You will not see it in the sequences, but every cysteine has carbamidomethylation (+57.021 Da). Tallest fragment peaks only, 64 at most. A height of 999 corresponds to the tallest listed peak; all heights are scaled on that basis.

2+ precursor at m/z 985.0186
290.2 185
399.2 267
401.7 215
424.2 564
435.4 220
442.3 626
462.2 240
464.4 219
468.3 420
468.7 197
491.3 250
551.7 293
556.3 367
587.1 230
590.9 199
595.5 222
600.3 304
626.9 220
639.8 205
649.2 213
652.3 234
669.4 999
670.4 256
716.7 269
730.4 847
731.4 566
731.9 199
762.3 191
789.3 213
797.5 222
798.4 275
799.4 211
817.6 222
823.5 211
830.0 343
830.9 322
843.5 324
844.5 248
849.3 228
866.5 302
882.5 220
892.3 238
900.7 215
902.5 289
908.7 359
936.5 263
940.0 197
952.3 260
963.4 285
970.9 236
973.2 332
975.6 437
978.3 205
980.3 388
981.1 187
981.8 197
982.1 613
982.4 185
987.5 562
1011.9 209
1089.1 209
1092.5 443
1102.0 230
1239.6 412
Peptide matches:
- [+42.0106]-AQSINITELNLPQLEML [0.25]
Measured neutral mass: 1968.023 Da
Identified fragments: 730.4 [y6], 843.5 [y7], 442.3 [b4], 556.3 [b5], 669.4 [b6], 1239.6 [b11], 424.2 [b4-18], 652.3 [b6-17], 882.5 [b8-17], 670.4 [b6 isotope]

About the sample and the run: The sample was sourced from Homo sapiens. Sample details: material: neural retina; clinical group: healthy (no visual impairment). Peptides were generated by digestion with chymotrypsin. Instrument = timsTOF Pro 2. Fragment masses are of low resolution, good to about 0.5 m/z.